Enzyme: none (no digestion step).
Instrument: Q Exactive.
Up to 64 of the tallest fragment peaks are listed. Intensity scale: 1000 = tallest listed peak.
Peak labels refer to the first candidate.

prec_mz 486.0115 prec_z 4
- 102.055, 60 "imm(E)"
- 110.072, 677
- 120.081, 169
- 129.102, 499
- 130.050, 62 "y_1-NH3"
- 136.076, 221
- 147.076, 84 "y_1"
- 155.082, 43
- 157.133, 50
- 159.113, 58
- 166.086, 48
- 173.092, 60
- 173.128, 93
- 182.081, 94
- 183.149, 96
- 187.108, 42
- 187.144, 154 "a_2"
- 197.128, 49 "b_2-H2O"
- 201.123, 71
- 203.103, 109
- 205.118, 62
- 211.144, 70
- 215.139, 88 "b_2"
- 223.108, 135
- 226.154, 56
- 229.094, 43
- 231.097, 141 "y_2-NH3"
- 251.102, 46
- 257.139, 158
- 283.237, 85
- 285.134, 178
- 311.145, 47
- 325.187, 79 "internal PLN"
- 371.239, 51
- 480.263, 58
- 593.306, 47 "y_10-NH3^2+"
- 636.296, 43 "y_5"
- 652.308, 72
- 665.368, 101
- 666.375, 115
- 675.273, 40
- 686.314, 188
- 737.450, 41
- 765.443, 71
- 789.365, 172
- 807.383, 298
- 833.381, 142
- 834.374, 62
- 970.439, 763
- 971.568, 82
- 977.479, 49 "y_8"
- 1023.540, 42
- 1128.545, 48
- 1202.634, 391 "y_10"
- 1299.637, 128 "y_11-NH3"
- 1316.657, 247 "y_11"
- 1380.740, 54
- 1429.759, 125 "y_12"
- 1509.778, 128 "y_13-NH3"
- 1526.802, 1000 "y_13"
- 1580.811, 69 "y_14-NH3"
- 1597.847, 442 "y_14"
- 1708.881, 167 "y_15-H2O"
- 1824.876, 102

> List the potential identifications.
LTEAPLNPKANREKMTQ
Match confidence: 99%

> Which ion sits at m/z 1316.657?
You are looking at y_11 at m/z 1316.657, which corresponds to the last 11 residues (NPKANREKMTQ), charge 1+.

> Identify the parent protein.
Actin, cytoplasmic 2 (Actg1, P63260), residues 105 to 121; number of other genes with the same peptide: 6.